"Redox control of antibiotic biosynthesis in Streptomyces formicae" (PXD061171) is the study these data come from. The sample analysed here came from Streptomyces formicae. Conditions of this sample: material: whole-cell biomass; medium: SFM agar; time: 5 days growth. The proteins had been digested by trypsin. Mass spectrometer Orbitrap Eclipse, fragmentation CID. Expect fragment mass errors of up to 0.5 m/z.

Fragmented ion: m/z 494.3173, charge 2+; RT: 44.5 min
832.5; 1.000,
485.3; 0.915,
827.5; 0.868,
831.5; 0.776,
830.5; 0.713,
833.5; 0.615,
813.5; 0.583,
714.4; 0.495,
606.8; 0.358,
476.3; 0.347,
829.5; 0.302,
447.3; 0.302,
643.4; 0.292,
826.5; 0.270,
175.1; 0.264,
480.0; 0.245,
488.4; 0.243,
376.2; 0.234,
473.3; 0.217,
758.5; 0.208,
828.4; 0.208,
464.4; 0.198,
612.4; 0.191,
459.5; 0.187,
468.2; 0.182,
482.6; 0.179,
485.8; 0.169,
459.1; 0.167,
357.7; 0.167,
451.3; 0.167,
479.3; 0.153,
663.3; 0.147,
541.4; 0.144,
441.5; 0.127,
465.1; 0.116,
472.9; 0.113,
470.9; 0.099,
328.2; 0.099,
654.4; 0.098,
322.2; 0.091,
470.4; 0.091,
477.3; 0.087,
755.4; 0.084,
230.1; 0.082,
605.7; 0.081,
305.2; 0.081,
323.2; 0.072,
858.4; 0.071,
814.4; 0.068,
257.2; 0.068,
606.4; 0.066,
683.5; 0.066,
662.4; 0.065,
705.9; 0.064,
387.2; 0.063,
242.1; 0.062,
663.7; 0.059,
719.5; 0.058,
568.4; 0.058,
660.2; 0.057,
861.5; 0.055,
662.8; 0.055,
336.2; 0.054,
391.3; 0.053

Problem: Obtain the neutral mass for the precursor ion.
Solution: By the relation M = (m/z − 1.00728) × 2, M is 986.620 Da.

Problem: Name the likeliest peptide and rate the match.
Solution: [TMTpro]-AAVPAVR
Confidence in the match: strong

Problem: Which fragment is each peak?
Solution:
- y1+, 175.1
- y2-NH3+, 257.2
- y3-NH3+, 328.2
- b1+, 376.2
- b2+, 447.3
- prec-H2O++, 485.3
- y5+, 541.4
- y6+, 612.4
- b4+, 643.4
- b5+, 714.4
- b6+, 813.5
- b6+ isotope, 814.4

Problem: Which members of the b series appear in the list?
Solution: b1, b2, b4, b5 and b6.